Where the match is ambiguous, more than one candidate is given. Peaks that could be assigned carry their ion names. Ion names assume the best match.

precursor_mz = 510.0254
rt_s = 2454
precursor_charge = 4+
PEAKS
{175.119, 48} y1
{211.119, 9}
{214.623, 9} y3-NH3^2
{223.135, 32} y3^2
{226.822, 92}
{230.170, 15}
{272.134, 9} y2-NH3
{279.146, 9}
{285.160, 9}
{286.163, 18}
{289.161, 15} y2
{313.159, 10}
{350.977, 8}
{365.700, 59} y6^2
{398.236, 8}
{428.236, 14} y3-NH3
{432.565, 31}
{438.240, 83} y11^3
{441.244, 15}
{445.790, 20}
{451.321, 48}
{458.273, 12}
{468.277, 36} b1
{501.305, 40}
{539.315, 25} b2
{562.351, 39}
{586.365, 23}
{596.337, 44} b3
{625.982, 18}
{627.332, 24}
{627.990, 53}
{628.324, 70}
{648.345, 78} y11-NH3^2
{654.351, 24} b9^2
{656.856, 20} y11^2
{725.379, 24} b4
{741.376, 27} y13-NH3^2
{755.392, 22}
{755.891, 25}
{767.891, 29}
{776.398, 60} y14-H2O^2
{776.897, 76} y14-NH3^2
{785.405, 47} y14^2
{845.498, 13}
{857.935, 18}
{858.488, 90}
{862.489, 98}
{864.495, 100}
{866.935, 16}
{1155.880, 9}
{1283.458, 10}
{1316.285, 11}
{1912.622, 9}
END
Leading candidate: (+304.21)-YAGEPTRVEIGDRNR (firm)
Modified residues: a TMTpro tag on the N-terminus
Formula: C80[13C]7H142N26[15N]2O28
Intensity explained: 42%
Neutral mass: 2036.072 Da

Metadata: The digestion used trypsin. Spectra were acquired on Orbitrap Fusion Lumos.